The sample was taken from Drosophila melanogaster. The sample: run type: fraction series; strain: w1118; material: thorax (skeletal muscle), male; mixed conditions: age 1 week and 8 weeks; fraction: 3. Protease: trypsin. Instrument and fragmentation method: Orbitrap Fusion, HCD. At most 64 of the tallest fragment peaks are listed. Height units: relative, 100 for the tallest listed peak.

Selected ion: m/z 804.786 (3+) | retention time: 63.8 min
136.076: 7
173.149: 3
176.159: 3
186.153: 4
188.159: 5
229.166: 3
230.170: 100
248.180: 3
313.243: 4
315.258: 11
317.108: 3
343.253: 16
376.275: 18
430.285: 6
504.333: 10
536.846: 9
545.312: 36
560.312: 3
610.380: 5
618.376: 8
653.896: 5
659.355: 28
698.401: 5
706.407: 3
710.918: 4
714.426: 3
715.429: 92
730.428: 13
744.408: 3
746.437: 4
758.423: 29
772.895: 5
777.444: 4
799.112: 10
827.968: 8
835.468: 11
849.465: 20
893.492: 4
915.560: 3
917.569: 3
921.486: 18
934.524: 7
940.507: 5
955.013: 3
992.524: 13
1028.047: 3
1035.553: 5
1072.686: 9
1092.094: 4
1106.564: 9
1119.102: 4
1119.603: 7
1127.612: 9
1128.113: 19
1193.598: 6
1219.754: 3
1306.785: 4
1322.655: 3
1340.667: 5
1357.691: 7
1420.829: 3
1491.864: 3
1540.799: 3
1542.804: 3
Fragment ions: 136.08 -> Y immonium, 230.17 -> whole tag, 315.26 -> a1, 317.11 -> internal-SDN, 343.25 -> b1, 376.28 -> y1, 430.29 -> b2, 504.33 -> y2, 536.85 -> y5^2, 545.31 -> b3, 610.38 -> y6^2, 618.38 -> y3, 653.90 -> y7^2, 659.36 -> b4, 698.40 -> y4-NH3, 706.41 -> internal-NSFK(tmt), 710.92 -> y8^2, 715.43 -> y4, 730.43 -> a5, 746.44 -> y9^2, 758.42 -> b5, 799.11 -> precursor-NH3^3, 827.97 -> y10^2, 849.47 -> b11^2, 893.49 -> a6, 921.49 -> b6, 934.52 -> y12^2, 955.01 -> b13^2, 992.52 -> b7, 1035.55 -> y14^2, 1072.69 -> y5, 1106.56 -> b8, 1193.60 -> b9, 1219.75 -> y6, 1306.79 -> y7, 1322.66 -> b10-H2O, 1340.67 -> b10, 1420.83 -> y8, 1491.86 -> y9
Proposed sequence: (tmt)-LSDNVYANSFK(tmt)PNQK(tmt) 99%
Mods: a TMT 6/10/11-plex tag on the N-terminus, a TMT 6/10/11-plex tag on K11 and a TMT 6/10/11-plex tag on K15; Calculated monoisotopic mass: 2411.3417 Da; Bond coverage: 14 of 14; From protein: H/ACA ribonucleoprotein complex subunit 1 (Gar1, Q7KVQ0); Position in protein: 126-140